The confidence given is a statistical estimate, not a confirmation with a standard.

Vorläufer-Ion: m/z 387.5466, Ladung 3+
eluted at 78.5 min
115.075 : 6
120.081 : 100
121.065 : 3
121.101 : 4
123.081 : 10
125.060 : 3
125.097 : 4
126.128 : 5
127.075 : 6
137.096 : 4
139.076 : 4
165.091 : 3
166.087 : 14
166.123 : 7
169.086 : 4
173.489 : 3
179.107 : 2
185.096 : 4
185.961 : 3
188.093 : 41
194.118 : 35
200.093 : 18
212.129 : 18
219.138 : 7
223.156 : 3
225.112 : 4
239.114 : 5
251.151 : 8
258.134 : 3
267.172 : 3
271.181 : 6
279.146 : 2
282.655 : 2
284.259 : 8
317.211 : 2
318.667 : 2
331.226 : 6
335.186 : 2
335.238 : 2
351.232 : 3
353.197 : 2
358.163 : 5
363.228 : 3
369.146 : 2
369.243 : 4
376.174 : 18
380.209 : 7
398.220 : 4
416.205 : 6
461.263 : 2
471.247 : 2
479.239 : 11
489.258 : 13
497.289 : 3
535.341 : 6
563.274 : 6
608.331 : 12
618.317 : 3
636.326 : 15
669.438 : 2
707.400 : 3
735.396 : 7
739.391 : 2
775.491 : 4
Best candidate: THHLFVIFF
Chance of being right: 0.99
Matched intensity: 41%; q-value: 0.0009; Source protein: NADPH oxidase 2 (CYBB, P04839); Residues: 208-216; Taxon: Homo sapiens; Neutral mass: 1159.618 Da
Interpreted peaks:
120.081	F immonium
376.174	b3
636.326	b5
166.087	y1
489.258	b4
608.331	a5
735.396	b6
239.114	b2
358.163	b3-H2O
398.220	int HLF
707.400	a6
497.289	int HLFV
618.317	b5-H2O
318.667	b5++
461.263	a4
471.247	b4-H2O

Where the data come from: Sample source (organism): Homo sapiens. The study characterized the MHC class I immunopeptidome of primary breast tumours from two subtypes, hormone-receptor positive and triple negative, to find tumour-specific and tumour-associated antigens for immunotherapy. Peptide identifications were made against personalized proteogenomic databases built from each tumour's RNA-Seq data. This deposit holds a subset of the tumours, several injected twice. Sample conditions: material: primary breast tumour tissue; clinical group: breast cancer; treatment: none (no chemotherapy before resection); extract: MHC class I-associated peptides. The peptides were analyzed without enzymatic digestion. Mass spectrometer: Orbitrap Fusion.